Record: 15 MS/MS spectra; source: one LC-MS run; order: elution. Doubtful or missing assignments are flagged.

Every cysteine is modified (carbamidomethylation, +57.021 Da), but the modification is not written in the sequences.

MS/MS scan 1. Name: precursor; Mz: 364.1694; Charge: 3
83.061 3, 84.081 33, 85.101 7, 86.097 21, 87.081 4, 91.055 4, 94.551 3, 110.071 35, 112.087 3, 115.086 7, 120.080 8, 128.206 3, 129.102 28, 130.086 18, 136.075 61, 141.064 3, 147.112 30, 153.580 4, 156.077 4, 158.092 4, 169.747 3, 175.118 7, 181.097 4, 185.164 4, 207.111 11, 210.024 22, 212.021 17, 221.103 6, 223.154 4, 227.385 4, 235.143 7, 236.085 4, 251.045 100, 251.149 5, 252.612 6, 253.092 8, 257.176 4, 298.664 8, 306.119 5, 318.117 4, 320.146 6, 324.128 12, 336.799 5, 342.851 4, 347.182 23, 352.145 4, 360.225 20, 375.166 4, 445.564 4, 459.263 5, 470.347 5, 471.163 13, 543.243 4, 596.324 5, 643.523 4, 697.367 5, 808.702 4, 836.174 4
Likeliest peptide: ADHM[+15.9949]PYGGVK (90%)
Modifications: oxidation on M4; Formula: C47H71N13O15S; Calculated mass: 1089.4913 Da; Precursor mass error: -4.5 ppm; Taxon: Nitrospira moscoviensis; Measured neutral mass: 1089.486 Da; Stretches of unproven order: A1-H3, P5-Y6, G7-V9
Annotation: immonium Y = 136.075; immonium H = 110.071; immonium K-NH3 = 84.081; y1 = 147.112; y1-H2O = 129.102; y4 = 360.225; y1-NH3 = 130.086; b4 = 471.163; b3 = 324.128; b3-H2O = 306.119; PYGG internal = 375.166; b4(2+) = 236.085

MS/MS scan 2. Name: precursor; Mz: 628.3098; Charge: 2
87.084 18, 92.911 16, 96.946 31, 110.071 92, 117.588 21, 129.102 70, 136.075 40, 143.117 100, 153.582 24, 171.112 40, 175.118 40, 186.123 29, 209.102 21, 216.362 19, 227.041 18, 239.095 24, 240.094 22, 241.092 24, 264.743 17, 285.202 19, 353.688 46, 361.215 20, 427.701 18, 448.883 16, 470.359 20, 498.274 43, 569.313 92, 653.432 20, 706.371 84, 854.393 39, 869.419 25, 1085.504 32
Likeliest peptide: AVDTYHAHVSR (99%)
Modifications: none; Formula: C54H82N18O17; Calculated mass: 1254.6105 Da; Precursor mass error: -4.4 ppm; Taxon: Nitrospira moscoviensis; Measured neutral mass: 1254.605 Da; Stretches of unproven order: A1-V2, D3-Y5, V9-S10
Annotation: a2 = 143.117; immonium H = 110.071; y5 = 569.313; y6 = 706.371; y6(2+) = 353.688; y4 = 498.274; immonium Y = 136.075; y1 = 175.118; b2 = 171.112; y9 = 1085.504; HA internal = 209.102; y3 = 361.215

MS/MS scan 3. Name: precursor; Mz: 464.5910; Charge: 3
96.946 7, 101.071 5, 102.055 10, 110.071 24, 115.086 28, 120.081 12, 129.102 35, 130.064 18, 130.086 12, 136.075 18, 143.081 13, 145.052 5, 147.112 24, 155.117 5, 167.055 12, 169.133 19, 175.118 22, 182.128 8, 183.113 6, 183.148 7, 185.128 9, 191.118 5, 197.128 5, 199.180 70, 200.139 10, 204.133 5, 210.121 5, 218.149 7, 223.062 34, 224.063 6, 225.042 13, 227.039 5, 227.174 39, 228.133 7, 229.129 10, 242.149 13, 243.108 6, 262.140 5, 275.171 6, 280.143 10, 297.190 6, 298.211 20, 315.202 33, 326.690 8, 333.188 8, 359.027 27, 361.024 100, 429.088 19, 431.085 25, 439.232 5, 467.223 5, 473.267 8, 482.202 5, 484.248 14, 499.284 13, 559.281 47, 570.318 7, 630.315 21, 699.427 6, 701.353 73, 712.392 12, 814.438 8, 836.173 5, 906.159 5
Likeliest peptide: IQGGQPVAAAPSPAK (90%)
Modifications: none; Formula: C61H102N18O19; Calculated mass: 1390.7569 Da; Precursor mass error: -4.1 ppm; Taxon: Nitrospira moscoviensis; Measured neutral mass: 1390.751 Da; Stretches of unproven order: I1-Q2, G3-Q5, P6-V7, P11-S12
Annotation: y1-H2O = 129.102; y3 = 315.202; y1 = 147.112; b5 = 484.248; y5 = 499.284; b2 = 242.149; y1-NH3 = 130.086; y8 = 712.392; y2-H2O = 200.139; y6 = 570.318; y2 = 218.149; y3-H2O = 297.190; immonium Q = 101.071; b5-NH3 = 467.223
Looks chimeric with: LLAAPETGR [z=2] - y1 = 175.118; b2 = 227.174; b3 = 298.211; y3 = 333.188; y5 = 559.281; y6 = 630.315; y7 = 701.353; y8 = 814.438

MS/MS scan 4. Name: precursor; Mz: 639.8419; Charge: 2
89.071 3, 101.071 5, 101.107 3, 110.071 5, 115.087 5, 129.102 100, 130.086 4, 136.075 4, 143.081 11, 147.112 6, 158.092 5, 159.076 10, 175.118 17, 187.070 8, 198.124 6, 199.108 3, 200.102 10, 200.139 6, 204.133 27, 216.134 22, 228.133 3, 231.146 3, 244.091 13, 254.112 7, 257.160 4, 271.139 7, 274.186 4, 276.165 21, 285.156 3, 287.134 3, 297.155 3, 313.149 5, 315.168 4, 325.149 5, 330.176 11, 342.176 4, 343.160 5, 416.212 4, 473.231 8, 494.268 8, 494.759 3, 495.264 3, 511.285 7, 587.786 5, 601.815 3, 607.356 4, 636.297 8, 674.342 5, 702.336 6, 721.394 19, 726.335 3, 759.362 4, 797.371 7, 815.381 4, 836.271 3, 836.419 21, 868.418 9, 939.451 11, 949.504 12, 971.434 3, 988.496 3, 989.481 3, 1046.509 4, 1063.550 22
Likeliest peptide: SKNIDNLGYVR (99%)
Modifications: none; Formula: C55H91N17O18; Calculated mass: 1277.6728 Da; Precursor mass error: -2.8 ppm; Taxon: Nitrospira moscoviensis; Measured neutral mass: 1277.669 Da; Stretches of unproven order: S1-K2, G8-Y9
Annotation: b2 = 216.134; y9 = 1063.550; y7 = 836.419; y6 = 721.394; y1 = 175.118; y8 = 949.504; b3 = 330.176; y4 = 494.268; b2-H2O = 198.124; NID internal = 343.160; y1-NH3 = 158.092; b3-NH3 = 313.149; immonium Y = 136.075; y5 = 607.356; y2 = 274.186; y2-NH3 = 257.160; NLG internal = 285.156; b2-NH3 = 199.108; immonium K = 101.107
Looks chimeric with: AAAQAAATFSDTR [z=2] - b2 = 143.081; y2 = 276.165; b4 = 342.176; y6 = 726.335; y7 = 797.371; y8 = 868.418; y9 = 939.451

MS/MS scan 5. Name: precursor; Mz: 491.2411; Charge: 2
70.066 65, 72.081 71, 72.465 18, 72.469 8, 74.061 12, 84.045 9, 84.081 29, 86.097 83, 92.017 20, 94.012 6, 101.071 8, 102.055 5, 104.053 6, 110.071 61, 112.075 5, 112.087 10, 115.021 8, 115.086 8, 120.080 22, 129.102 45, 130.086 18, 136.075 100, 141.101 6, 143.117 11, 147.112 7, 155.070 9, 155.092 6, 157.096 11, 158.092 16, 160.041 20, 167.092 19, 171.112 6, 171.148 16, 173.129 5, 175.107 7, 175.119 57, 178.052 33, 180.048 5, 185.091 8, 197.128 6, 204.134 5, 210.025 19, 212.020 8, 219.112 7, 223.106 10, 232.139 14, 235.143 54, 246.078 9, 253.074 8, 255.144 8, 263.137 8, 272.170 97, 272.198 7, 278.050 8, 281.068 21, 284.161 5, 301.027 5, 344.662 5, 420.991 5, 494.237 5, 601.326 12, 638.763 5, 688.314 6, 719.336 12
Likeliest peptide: YVFANDPR (80%)
Measured neutral mass: 980.468 Da
Annotation: immonium Y = 136.075; y2 = 272.170; immonium V = 72.081; immonium P = 70.066; y1 = 175.119; a2 = 235.143; immonium F = 120.080; y1-NH3 = 158.092; y6 = 719.336; immonium R-NH3 = 112.087; b2 = 263.137; y2-NH3 = 255.144; FA internal = 219.112

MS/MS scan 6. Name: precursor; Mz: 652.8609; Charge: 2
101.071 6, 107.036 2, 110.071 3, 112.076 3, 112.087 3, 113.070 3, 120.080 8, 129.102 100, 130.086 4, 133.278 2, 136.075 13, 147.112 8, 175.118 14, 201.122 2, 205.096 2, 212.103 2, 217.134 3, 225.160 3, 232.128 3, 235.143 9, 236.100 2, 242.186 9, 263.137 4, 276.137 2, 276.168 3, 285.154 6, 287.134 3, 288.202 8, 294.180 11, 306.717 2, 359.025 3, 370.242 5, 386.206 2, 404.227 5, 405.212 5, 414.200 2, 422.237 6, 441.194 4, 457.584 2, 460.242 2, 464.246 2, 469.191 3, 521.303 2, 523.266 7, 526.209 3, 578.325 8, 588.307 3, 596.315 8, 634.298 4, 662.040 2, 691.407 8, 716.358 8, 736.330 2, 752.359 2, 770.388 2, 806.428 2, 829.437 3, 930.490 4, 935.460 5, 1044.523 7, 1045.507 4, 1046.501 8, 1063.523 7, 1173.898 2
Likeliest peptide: IKQEDIGVQFK (99%)
Modifications: none; Formula: C59H97N15O18; Calculated mass: 1303.7136 Da; Precursor mass error: -4.9 ppm; Taxon: Nitrospira moscoviensis; Measured neutral mass: 1303.707 Da; Stretches of unproven order: none
Annotation: y1-H2O = 129.102; y2 = 294.180; b2 = 242.186; y1 = 147.112; y9-NH3 = 1046.501; immonium F = 120.080; y10(2+) = 596.315; y5 = 578.325; y6 = 691.407; y9 = 1063.523; y9-H2O(2+) = 523.266; y3 = 422.237; immonium Q = 101.071; GVQ internal = 285.154; b3 = 370.242; y3-NH3 = 405.212; y3-H2O = 404.227; y8 = 935.460; y1-NH3 = 130.086; y9-H2O = 1045.507; y2-H2O = 276.168; b2-NH3 = 225.160; y7 = 806.428; y4 = 521.303

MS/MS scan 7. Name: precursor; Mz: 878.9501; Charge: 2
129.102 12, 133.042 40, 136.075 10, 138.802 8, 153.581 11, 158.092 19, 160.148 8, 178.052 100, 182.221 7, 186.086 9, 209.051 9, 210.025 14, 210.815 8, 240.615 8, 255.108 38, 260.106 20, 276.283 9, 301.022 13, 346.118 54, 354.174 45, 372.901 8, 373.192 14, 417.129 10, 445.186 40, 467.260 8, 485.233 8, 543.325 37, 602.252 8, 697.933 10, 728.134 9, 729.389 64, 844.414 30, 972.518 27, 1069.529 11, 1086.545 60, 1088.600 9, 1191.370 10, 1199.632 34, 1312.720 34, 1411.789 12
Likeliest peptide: NACVLINKDGEPIGTR (99%)
Modifications: only the fixed ones; Formula: C73H125N23O25S; Calculated mass: 1755.8938 Da; Precursor mass error: -4.6 ppm; Taxon: Nitrospira moscoviensis; Measured neutral mass: 1755.886 Da; Stretches of unproven order: N1-A2, G10-E11, P12-R16
Annotation: y7 = 729.389; y10 = 1086.545; b3 = 346.118; immonium C(cam) = 133.042; b4 = 445.186; y5 = 543.325; y12 = 1312.720; y11 = 1199.632; y8 = 844.414; y9 = 972.518; CV internal = 260.106; a2 = 158.092; CVL internal = 373.192; y13 = 1411.789; y10-NH3 = 1069.529; b2 = 186.086

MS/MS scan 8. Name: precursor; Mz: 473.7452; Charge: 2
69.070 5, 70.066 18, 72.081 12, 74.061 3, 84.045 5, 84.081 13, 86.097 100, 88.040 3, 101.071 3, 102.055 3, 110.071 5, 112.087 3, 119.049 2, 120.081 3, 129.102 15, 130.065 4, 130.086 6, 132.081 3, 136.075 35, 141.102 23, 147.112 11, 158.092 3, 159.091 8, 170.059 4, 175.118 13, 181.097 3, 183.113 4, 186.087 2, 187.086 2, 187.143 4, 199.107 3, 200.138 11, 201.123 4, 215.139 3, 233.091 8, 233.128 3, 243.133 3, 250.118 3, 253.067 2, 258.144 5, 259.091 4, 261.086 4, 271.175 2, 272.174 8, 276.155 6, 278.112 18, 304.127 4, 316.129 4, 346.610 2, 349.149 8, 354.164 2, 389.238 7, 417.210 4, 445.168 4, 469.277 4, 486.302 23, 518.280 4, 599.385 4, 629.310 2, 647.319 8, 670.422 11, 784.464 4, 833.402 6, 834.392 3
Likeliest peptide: IWEELEK (99%)
Modifications: none; Formula: C44H67N9O14; Calculated mass: 945.4807 Da; Precursor mass error: -5.2 ppm; Taxon: Nitrospira moscoviensis; Measured neutral mass: 945.476 Da; Stretches of unproven order: none
Annotation: immonium L/I = 86.097; y1-H2O = 129.102; immonium K-NH3 = 84.081; y1 = 147.112; a2 = 272.174; immonium W = 159.091; y5 = 647.319; y3 = 389.238; y6 = 833.402; y1-NH3 = 130.086; y2 = 276.155; y2-H2O = 258.144; immonium E-H2O = 84.045; y4 = 518.280; WEE internal = 445.168; immonium E = 102.055; y5-H2O = 629.310
Looks chimeric with: YNALPTLR [z=2] - y1 = 175.118; b2 = 278.112; b3 = 349.149; y4 = 486.302; y5 = 599.385; y6 = 670.422; y7 = 784.464

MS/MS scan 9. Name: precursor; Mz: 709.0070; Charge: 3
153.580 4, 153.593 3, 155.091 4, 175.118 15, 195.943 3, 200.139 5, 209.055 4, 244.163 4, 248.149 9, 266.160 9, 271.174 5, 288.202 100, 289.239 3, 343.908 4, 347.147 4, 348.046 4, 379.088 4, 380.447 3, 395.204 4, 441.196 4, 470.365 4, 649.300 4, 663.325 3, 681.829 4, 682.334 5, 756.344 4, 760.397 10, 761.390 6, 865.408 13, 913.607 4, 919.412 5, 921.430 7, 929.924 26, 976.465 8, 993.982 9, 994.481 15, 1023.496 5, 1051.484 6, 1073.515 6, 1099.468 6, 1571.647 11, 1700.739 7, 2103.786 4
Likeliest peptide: HADGFFKDVDSFLPM[+15.9949]NLR (60%)
Measured neutral mass: 2123.999 Da
Annotation: y2 = 288.202; y17(2+) = 994.481; y1 = 175.118; b16(2+) = 919.412; y2-NH3 = 271.174; y17(3+) = 663.325

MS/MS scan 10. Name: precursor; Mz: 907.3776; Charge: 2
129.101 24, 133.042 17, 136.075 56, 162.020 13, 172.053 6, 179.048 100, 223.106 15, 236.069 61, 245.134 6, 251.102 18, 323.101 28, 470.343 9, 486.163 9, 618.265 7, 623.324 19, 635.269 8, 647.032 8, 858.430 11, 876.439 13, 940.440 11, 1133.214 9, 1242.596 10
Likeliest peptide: FDKEDKLSDYSYSGC (90%)
Modifications: only the fixed ones; Formula: C78H112N18O30S; Calculated mass: 1812.7512 Da; Precursor mass error: -5.8 ppm; Taxon: Nitrospira moscoviensis; Measured neutral mass: 1812.741 Da; Stretches of unproven order: F1-D5, K6-L7, S8-S11
Annotation: y1 = 179.048; y2 = 236.069; immonium Y = 136.075; y3 = 323.101; YS internal = 251.102; immonium C(cam) = 133.042; YS-CO internal = 223.106; b7 = 876.439; b7-H2O = 858.430; y4 = 486.163; b5 = 635.269

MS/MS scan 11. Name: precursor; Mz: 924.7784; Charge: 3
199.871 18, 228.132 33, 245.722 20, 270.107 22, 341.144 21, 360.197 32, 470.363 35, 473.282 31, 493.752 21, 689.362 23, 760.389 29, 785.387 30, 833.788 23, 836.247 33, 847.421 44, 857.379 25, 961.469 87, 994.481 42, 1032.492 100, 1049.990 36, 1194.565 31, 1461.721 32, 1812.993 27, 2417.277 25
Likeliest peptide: AVADTAQQPDGEKGCLVANSASELGQR (90%)
Modifications: only the fixed ones; Formula: C112H186N36O44S; Calculated mass: 2771.3144 Da; Precursor mass error: -0.4 ppm; Taxon: Nitrospira moscoviensis; Measured neutral mass: 2771.313 Da; Stretches of unproven order: A1-Q8, P9-K13, G14-V17, S22-E23, G25-R27
Annotation: y10 = 1032.492; y9 = 961.469; y8 = 847.421; y19(2+) = 994.481; y20-NH3(2+) = 1049.990; y14 = 1461.721; y3 = 360.197; y4 = 473.282; b8 = 785.387; y7 = 760.389; y6 = 689.362; PDG internal = 270.107; QPD internal = 341.144

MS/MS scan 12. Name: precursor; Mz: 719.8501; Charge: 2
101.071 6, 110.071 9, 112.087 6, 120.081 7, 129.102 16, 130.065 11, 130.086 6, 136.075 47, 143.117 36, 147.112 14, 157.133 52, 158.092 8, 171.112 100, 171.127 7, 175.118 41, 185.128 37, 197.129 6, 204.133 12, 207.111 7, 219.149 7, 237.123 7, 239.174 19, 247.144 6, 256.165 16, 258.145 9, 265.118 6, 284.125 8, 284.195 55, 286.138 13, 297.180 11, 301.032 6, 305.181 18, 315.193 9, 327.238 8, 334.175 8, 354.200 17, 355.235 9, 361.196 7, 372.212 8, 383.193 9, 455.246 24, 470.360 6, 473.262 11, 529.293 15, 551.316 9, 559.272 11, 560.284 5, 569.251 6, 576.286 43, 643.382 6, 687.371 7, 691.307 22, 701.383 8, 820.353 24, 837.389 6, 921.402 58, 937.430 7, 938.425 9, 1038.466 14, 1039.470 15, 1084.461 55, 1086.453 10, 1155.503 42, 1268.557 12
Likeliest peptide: VALAYTEDSQWR (99%)
Modifications: none; Formula: C64H95N17O21; Calculated mass: 1437.6888 Da; Precursor mass error: -2.2 ppm; Taxon: Nitrospira moscoviensis; Measured neutral mass: 1437.686 Da; Stretches of unproven order: V1-A2, S9-Q10
Annotation: b2 = 171.112; y7 = 921.402; y8 = 1084.461; b3 = 284.195; AL-CO internal = 157.133; immonium Y = 136.075; y4 = 576.286; y9 = 1155.503; y1 = 175.118; AL internal = 185.128; a2 = 143.117; y6 = 820.353; y5 = 691.307; ALA internal = 256.165; b4 = 355.235; y1-NH3 = 158.092; a4 = 327.238; YT-CO internal = 237.123; y2 = 361.196; YT internal = 265.118; y9-H2O(2+) = 569.251; immonium R-NH3 = 112.087; immonium Q = 101.071

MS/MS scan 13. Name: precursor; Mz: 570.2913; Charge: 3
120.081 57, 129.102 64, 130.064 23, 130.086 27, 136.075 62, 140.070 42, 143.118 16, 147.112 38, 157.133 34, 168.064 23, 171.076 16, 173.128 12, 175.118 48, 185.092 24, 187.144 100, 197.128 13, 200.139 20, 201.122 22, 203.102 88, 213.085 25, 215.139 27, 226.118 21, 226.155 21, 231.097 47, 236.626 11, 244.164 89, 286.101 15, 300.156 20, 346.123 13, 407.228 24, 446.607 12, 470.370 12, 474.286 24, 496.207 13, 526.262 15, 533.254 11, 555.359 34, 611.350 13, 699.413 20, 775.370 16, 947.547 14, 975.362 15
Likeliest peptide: TEDSTEVADILKYPK (90%)
Modifications: none; Formula: C75H121N17O28; Calculated mass: 1707.8567 Da; Precursor mass error: -2.7 ppm; Taxon: Nitrospira moscoviensis; Measured neutral mass: 1707.852 Da; Stretches of unproven order: T1-E2, S4-V7, A8-K12
Annotation: y2 = 244.164; a2 = 203.102; y1-H2O = 129.102; immonium Y = 136.075; b2 = 231.097; y1 = 147.112; y1-NH3 = 130.086; b2-H2O = 213.085; y8(2+) = 474.286; y3 = 407.228; y2-H2O = 226.155; EVA internal = 300.156; y8 = 947.547; b3 = 346.123

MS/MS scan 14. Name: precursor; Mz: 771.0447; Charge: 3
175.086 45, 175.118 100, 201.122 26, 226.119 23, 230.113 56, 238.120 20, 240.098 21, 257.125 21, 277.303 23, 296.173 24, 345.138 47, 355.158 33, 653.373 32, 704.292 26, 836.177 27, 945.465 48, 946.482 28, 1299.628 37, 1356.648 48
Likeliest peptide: TQDIQQQLGPQEYEEVIHR (90%)
Modifications: none; Formula: C99H155N29O35; Calculated mass: 2310.1240 Da; Precursor mass error: -5.1 ppm; Taxon: Nitrospira moscoviensis; Measured neutral mass: 2310.112 Da; Stretches of unproven order: T1-Q2, I4-L8, P10-E14, E15-H18
Annotation: y1 = 175.118; b2 = 230.113; y11 = 1356.648; b3 = 345.138; y10 = 1299.628; PQE internal = 355.158; y5 = 653.373; PQ internal = 226.119; QQ internal = 257.125

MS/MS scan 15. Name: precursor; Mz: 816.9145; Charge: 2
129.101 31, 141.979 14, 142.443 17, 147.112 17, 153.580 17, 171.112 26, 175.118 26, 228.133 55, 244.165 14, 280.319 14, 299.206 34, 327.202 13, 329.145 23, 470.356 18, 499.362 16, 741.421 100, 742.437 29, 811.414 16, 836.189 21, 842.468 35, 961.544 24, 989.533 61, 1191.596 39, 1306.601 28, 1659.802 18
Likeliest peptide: IGGVDSDFTPELVQR (99%)
Modifications: none; Formula: C71H113N19O25; Calculated mass: 1631.8155 Da; Precursor mass error: -0.6 ppm; Taxon: Nitrospira moscoviensis; Measured neutral mass: 1631.814 Da; Stretches of unproven order: I1-G2, S6-D7, P10-Q14
Annotation: y6 = 741.421; y8 = 989.533; b3 = 228.133; y10 = 1191.596; y7 = 842.468; a4 = 299.206; b2 = 171.112; y1 = 175.118; GGVD internal = 329.145; b4 = 327.202

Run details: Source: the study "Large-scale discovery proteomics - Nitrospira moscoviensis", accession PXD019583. The sample material stems from Nitrospira moscoviensis. Sample conditions: run type: fraction series; strain: M-1; genome: NZ_CP011801.1; material: cells; medium: NOB mineral salts medium with nitrite; setting: membrane bioreactor, steady state; extract: soluble protein fraction, high pH reversed-phase fractionated; fraction: high pH fraction 3. Digestion: trypsin. Acquisition instrument: Q Exactive.